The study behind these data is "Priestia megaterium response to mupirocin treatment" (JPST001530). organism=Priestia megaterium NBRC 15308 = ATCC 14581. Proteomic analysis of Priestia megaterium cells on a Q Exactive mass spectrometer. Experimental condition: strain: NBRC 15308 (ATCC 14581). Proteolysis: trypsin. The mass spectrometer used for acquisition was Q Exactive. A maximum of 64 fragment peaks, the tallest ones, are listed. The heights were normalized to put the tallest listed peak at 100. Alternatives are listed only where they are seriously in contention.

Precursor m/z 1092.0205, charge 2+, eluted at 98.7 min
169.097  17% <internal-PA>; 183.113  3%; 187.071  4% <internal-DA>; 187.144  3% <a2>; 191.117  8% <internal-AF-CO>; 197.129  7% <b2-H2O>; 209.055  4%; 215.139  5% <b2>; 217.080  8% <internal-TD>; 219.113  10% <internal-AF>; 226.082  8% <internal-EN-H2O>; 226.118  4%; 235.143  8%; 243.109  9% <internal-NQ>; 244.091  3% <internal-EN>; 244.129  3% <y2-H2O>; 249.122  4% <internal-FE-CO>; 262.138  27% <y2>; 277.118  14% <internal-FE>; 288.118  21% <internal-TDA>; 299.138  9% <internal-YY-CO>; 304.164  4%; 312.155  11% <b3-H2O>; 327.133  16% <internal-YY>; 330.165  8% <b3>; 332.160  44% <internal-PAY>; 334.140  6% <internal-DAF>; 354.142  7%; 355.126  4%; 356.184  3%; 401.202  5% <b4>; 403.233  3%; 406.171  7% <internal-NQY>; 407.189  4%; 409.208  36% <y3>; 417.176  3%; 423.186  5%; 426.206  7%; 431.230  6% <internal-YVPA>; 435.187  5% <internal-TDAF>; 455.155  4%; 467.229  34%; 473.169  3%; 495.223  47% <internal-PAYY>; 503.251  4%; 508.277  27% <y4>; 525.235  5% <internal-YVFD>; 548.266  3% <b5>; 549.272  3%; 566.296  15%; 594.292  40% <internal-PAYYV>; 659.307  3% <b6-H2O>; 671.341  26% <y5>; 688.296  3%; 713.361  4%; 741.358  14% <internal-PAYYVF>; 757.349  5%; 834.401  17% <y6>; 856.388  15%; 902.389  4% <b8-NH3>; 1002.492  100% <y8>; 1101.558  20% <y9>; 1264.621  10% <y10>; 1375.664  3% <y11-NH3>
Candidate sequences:
#1 LTDAFENQYVPAYYVFDK | 99%
Theoretical neutral mass: 2182.0259 Da | Precursor error: +0.3 ppm | Share of listed intensity explained: 81% | Bonds covered: 12 of 17 | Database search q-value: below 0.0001 | Species: Priestia megaterium | Precursor neutral mass: 2182.026 Da | Residues whose order the peaks leave open: L1-T2, E6-Q8, P11-A12, D17-K18